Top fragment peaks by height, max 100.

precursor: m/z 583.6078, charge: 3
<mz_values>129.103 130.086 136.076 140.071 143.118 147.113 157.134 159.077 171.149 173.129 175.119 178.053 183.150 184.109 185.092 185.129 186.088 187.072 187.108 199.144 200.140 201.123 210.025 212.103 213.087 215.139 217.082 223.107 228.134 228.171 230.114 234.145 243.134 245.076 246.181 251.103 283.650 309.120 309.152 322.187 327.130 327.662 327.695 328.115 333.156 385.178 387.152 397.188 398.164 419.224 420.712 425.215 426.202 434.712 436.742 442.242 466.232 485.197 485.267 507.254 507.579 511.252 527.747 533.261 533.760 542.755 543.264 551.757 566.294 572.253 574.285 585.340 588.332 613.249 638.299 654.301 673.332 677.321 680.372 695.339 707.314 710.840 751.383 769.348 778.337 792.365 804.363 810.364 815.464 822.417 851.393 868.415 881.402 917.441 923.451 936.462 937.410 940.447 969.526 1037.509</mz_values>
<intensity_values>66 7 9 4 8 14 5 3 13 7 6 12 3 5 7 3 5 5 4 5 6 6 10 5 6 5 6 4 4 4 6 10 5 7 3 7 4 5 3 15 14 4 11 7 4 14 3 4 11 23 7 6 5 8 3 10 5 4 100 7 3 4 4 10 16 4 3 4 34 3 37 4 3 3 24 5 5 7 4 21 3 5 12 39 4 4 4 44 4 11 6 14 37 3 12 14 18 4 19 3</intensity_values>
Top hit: AKQNPDDVADEFGQSK
Conf.: 99%
Also possible: none found
Modifications: none | Chemical formula: C73H113N21O29 | Cleavages seen: 11 of 15 | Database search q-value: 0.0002 | Organism: Pristionchus pacificus | Order not shown by the fragments: A1-K2, Q3-N4, P5-D6, G13-Q14
Peak assignments: 147.113 y1 +K; 234.145 y2 +S; 419.224 y4 +GQ; 566.294 y5 +F; 283.650 y5^2; 695.339 y6 +E; 810.364 y7 +D; 881.402 y8 +A; 200.140 b2 +AK; 442.242 b4 +QN; 327.662 b6^2 +PD; 769.348 b7 +D; 385.178 b7^2; 868.415 b8 +V; 434.712 b8^2; 527.747 b10^2 +AD; 129.103 y1-H2O; 130.086 y1-NH3; 677.321 y6-H2O; 425.215 b4-NH3; 851.393 b8-NH3; 426.202 b8-NH3^2; 327.130 NPD internal; 328.115 PDD internal; 333.156 FGQ internal; 613.249 PDDVAD internal
Likely co-fragmented peptide: QTNALMC(+57.02)TVK (2+, m/z 583.29): 230.114 b2; 246.181 y2; 638.299 y5; 751.383 y6; 822.417 y7; 936.462 y8; 1037.509 y9

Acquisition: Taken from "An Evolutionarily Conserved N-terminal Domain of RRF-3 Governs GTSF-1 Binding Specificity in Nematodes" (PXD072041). Species in the dataset: Caenorhabditis briggsae and Pristionchus pacificus. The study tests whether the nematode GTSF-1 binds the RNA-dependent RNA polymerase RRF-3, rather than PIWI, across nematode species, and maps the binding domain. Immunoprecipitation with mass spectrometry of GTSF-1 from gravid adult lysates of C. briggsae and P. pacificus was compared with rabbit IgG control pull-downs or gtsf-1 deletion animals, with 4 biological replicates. Conditions of this sample: material: whole animals (gravid adults); genotype: wild type; treatment: IgG control (rabbit IgG); time: adult; extract: immunoprecipitation. Cleaved with trypsin. The peptide ions were fragmented by HCD; the mass spectrometer was Q Exactive Plus.